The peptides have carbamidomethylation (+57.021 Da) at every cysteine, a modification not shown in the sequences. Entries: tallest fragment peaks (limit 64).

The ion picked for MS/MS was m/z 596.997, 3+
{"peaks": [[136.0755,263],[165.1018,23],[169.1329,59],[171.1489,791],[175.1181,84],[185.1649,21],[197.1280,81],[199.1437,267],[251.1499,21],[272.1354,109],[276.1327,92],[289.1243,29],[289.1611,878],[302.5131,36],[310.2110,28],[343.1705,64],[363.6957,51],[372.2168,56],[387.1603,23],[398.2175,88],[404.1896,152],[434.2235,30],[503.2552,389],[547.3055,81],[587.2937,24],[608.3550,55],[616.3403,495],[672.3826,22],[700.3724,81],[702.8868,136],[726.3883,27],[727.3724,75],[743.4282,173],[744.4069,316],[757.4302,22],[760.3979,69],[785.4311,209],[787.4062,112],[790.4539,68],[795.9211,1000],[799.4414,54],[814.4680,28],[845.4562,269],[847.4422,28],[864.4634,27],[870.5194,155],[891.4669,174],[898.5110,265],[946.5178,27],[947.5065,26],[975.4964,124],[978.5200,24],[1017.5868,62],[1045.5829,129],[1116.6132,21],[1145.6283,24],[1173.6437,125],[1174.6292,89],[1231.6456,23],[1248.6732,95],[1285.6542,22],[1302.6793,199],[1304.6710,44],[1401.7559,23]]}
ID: VVADRPFIFQIVDNR [99%]
Calculated mass: 1787.9683 Da; Taxon: Nasonia vitripennis; Stretches of unproven order: P6-F7
Ion assignments: 175.1181 (y1+); 289.1611 (y2+); 404.1896 (y3+); 503.2552 (y4+); 616.3403 (y5+); 744.4069 (y6+); 891.4669 (y7+); 1248.6732 (y10+); 702.8868 (y11++); 760.3979 (y12++); 795.9211 (y13++); 845.4562 (y14++); 199.1437 (b2+); 785.4311 (b7+); 898.5110 (b8+); 1045.5829 (b9+); 1173.6437 (b10+); 272.1354 (y2-NH3+); 387.1603 (y3-NH3+); 726.3883 (y6-H2O+); 727.3724 (y6-NH3+); 363.6957 (y6-H2O++); 1231.6456 (y10-NH3+); 787.4062 (y13-NH3++); 171.1489 (a2+); 757.4302 (a7+); 870.5194 (a8+); 1017.5868 (a9+); 276.1327 (int. FQ); 343.1705 (int. ADR)
Probable co-eluting peptide: IHFPLVTYAPVISAEK/3 at m/z 595.67, with 251.1499 (b2+); 398.2175 (b3+); 434.2235 (y4+); 547.3055 (y5+); 608.3550 (b5+); 743.4282 (y7+); 814.4680 (y8+)

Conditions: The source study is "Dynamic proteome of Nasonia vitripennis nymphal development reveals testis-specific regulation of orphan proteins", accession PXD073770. The biological source of the sample is Nasonia vitripennis. Protein cleavage by trypsin. Acquisition was done on Q Exactive HF.